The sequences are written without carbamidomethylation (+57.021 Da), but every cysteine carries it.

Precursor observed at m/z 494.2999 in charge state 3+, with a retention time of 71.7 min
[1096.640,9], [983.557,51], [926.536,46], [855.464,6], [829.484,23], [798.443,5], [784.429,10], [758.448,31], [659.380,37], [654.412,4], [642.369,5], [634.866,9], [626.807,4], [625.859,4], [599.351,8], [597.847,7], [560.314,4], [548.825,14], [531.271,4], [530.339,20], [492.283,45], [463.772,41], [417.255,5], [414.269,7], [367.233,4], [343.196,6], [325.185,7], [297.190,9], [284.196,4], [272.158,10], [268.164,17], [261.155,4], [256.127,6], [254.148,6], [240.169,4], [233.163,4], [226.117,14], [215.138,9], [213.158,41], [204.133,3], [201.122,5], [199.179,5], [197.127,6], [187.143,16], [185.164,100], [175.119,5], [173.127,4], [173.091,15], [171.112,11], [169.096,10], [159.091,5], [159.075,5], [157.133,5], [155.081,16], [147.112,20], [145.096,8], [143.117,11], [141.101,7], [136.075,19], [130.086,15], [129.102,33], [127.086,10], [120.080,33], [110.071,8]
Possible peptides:
#1 IVATLGPAVEIRGGK: 0.99
Modified residues: none
Backbone bonds with an ion: 13 of 14
Measured neutral mass: 1479.878 Da
Order not fixed by the main ion series: I1-V2
Fragment matches: 147.112 = y1, 204.133 = y2, 261.155 = y3, 417.255 = y4, 530.339 = y5, 659.380 = y6, 758.448 = y7, 829.484 = y8, 926.536 = y9, 463.772 = y9^2, 983.557 = y10, 492.283 = y10^2, 1096.640 = y11, 548.825 = y11^2, 599.351 = y12^2, 634.866 = y13^2, 213.158 = b2, 284.196 = b3, 129.102 = y1-H2O, 130.086 = y1-NH3, 625.859 = y13-H2O^2, 367.233 = b4-H2O, 185.164 = a2, 127.086 = internal GP-CO, 141.101 = internal PA-CO, 143.117 = internal VA-CO, 145.096 = internal AT-CO, 155.081 = internal GP, 169.096 = internal PA, 171.112 = internal VA, 173.091 = internal AT, 187.143 = internal TL-CO, 197.127 = internal TL-H2O, 215.138 = internal TL, 226.117 = internal GPA, 254.148 = internal VAT-H2O, 268.164 = internal LGP, 272.158 = internal VAT, 325.185 = internal GPAV, 343.196 = internal ATLG

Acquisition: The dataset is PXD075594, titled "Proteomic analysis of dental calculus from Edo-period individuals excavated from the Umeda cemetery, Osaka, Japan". Sample details: organism: Homo sapiens; material: dental calculus (archaeological). For digestion, trypsin was used. How were the spectra acquired? On Q Exactive Plus, using HCD.